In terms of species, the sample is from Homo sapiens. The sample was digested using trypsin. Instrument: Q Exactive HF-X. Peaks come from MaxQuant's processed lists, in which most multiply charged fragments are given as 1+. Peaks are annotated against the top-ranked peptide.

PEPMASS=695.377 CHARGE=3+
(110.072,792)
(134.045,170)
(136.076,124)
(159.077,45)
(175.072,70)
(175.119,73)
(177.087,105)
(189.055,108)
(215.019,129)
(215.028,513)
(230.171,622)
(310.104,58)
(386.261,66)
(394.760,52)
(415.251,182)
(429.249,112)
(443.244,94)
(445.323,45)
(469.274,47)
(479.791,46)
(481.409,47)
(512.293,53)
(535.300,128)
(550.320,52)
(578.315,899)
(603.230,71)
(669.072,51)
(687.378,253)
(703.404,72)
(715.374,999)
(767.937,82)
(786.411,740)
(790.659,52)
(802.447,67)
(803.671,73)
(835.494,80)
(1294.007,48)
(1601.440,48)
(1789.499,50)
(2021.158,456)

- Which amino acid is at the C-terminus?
  Alanine, symbol A.

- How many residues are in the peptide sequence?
  15 residues long.

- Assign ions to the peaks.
    177.087 y2
  415.251 b2
  578.315 b3
  715.374 b4
  786.411 b5
  443.244 b6^2+
  703.404 b8^2+
  159.077 y2-18
  550.320 a3
  687.378 a4
  175.072 internal SS
  110.072 Imm-H
  136.076 Imm-Y
  230.171 whole tag

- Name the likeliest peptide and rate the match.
  - [TMT6plex]-NAYHAVYK[TMT6plex]QSVTSSA, 0.99

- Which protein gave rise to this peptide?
  Nck-associated protein 1 (NCKAP1, Q9Y2A7), residues 1114 to 1128.